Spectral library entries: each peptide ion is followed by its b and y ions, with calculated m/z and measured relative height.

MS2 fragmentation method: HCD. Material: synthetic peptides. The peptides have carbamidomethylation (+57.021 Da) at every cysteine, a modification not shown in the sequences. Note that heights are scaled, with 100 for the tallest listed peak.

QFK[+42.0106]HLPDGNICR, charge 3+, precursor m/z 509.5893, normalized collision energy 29
	175.1190;13 = y1
	224.6205;3 = y3++
	276.1343;1 = b2
	292.1530;2 = b4++
	335.1496;35 = y2
	348.6950;1 = b5++
	416.1925;100 = y7++
	448.2337;27 = y3
	472.7346;7 = y8++
	483.2456;5 = b8++
	541.2640;8 = y9++
	562.2766;16 = y4
	583.2987;15 = b4
	596.8091;1 = b10++
	619.2980;65 = y5
	626.3168;12 = y10++
	696.3828;9 = b5
	699.8510;7 = y11++
	734.3250;49 = y6
	831.3777;91 = y7
	944.4619;6 = y8

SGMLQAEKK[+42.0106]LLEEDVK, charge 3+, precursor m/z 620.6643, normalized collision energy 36
	145.0608;16 = b2
	147.1128;54 = y1
	246.1812;100 = y2
	276.1013;70 = b3
	361.2082;23 = y3
	389.1853;11 = b4
	490.2508;30 = y4
	508.2657;5 = b9++
	517.2439;4 = b5
	572.3346;14 = y9++
	588.2810;3 = b6
	619.2933;50 = y5
	636.8559;3 = y10++
	672.3745;15 = y11++
	717.3236;3 = b7
	732.3774;65 = y6
	736.4037;9 = y12++
	792.9458;15 = y13++
	845.4615;48 = y7
	858.4661;1 = y14++
	886.9767;1 = y15++
	1015.5670;39 = y8
	1128.6082;4 = b10
	1143.6620;10 = y9
	1272.7046;8 = y10
	1343.7417;9 = y11

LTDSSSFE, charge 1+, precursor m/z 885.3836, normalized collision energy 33
	148.0604;21 = y1
	215.1390;78 = b2
	295.1288;100 = y2
	330.1660;60 = b3
	382.1609;19 = y3
	417.1980;48 = b4
	469.1929;13 = y4
	504.2300;13 = b5
	556.2249;9 = y5
	591.2620;12 = b6
	738.3304;7 = b7

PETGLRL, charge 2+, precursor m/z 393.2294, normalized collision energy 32
	132.1019;14 = y1
	227.1026;23 = b2
	288.2030;3 = y2
	327.6821;5 = b6++
	328.1503;2 = b3
	401.2871;2 = y3
	458.3085;20 = y4
	559.3562;98 = y5
	688.3988;100 = y6

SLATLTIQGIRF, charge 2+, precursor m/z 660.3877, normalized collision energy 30
	201.1234;61 = b2
	272.1605;27 = b3
	322.1874;22 = y2
	367.2214;3 = y6++
	373.2082;22 = b4
	435.2714;4 = y3
	474.2873;3 = y8++
	492.2929;34 = y4
	587.3399;3 = b6
	620.3515;42 = y5
	733.4355;40 = y6
	834.4832;100 = y7
	947.5673;43 = y8
	1048.6150;39 = y9
	1119.6521;43 = y10

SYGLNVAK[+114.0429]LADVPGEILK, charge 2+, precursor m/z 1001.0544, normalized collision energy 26
	147.1128;3 = y1
	260.1969;9 = y2
	308.1241;10 = b3
	373.2809;7 = y3
	421.2082;5 = b4
	502.3235;3 = y4
	535.2511;9 = b5
	634.3195;23 = b6
	656.3978;100 = y6
	705.3566;14 = b7
	755.4662;36 = y7
	790.9540;16 = y14++
	814.9175;6 = b15++
	847.4960;7 = y15++
	870.4931;32 = y8
	876.0067;28 = y16++
	928.0016;11 = b17++
	941.5302;55 = y9
	947.4945;34 = b8
	1054.6143;60 = y10
	1060.5786;41 = b9
	1131.6157;12 = b10
	1246.6426;19 = b11
	1296.7522;36 = y11
	1345.7111;50 = b12
	1367.7893;64 = y12
	1466.8577;13 = y13
	1580.9006;8 = y14